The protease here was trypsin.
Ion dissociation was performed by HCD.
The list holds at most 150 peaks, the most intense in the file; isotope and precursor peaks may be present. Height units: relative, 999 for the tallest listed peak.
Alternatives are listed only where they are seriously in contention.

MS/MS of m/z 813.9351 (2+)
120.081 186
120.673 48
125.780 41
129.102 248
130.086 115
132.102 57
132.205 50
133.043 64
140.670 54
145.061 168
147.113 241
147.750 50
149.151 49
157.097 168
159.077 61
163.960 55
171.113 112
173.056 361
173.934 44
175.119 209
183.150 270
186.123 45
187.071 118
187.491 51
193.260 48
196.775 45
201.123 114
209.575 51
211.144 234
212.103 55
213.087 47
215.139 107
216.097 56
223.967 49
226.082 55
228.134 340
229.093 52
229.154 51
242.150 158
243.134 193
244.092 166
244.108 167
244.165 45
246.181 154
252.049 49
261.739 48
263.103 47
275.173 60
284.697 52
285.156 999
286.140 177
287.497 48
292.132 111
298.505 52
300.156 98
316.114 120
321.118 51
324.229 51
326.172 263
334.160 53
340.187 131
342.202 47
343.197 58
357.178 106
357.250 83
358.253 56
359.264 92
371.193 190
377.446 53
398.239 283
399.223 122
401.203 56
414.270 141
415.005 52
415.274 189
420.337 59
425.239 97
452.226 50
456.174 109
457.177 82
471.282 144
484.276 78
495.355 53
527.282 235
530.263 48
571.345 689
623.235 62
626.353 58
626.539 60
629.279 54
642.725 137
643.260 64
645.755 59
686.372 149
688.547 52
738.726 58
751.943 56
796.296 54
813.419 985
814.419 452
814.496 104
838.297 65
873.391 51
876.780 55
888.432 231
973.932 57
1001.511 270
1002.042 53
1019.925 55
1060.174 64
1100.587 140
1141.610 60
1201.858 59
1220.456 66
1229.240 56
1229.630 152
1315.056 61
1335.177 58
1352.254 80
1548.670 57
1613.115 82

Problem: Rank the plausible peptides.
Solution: (+43.01)-LAGLEVLSDDPDLVK, 0.99

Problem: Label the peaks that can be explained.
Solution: 285.156 is b3, 571.345 is y5, 228.134 is b2, 398.239 is b4, 1001.511 is y9, 326.172 is internal-PDL, 129.102 is a1, 147.113 is y1, 527.282 is b5, 888.432 is y8, 371.193 is internal-AGLE, 157.097 is b1, 242.150 is internal-AGL, 246.181 is y2, 1229.630 is y11, 686.372 is y6, 1100.587 is y10, 399.223 is internal-GLEV, 130.086 is y1-NH3, 300.156 is internal-GLE, 425.239 is internal-PDLV, 359.264 is y3, 626.353 is b6, 401.203 is y7++, 229.154 is y2-NH3, 342.202 is internal-LEV

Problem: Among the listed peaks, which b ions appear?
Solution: b1, b2, b3, b4, b5 and b6.

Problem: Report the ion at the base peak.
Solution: What appears at m/z 285.156 is b3, namely the first 3 residues (LAG), charge 1+.

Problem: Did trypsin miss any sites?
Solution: Missed sites: 0.